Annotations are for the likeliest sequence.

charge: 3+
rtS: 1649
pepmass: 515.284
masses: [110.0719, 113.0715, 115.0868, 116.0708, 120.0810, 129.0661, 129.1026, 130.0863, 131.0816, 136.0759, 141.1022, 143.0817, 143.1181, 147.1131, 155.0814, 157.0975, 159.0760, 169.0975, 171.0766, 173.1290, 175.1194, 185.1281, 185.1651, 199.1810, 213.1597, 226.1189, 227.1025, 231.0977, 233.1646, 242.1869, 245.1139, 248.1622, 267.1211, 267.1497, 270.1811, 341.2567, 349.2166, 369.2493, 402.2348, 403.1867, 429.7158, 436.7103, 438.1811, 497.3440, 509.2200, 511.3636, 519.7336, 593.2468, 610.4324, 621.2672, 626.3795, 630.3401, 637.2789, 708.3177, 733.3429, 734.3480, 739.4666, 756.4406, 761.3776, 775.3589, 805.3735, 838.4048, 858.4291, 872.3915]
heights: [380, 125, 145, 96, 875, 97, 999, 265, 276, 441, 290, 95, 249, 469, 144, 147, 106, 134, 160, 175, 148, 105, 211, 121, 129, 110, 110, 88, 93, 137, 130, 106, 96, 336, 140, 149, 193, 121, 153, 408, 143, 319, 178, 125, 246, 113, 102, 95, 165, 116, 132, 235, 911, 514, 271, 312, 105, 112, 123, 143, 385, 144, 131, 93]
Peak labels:
  147.11 y1
  438.18 y3
  509.22 y4
  637.28 y6
  708.32 y7
  805.37 y8
  403.19 y8++
  242.19 b2
  341.26 b3
  511.36 b5
  610.43 b6
  739.47 b7
  129.10 y1-H2O
  130.09 y1-NH3
  226.12 int. PAG
  270.18 int. VIG
  369.25 int. VIGV
Candidate: IKVIGVEPAGAAC[Carbamidomethyl]MK - confident
Theoretical neutral mass: 1542.8262 Da
Share of listed intensity explained: 39%
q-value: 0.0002

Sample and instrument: Organisms in this study: Anaerostipes caccae and Pseudoramibacter alactolyticus. Sample details: material: cells; time: mid-exponential phase. Protease: trypsin. Instrument and fragmentation method: Q Exactive, HCD.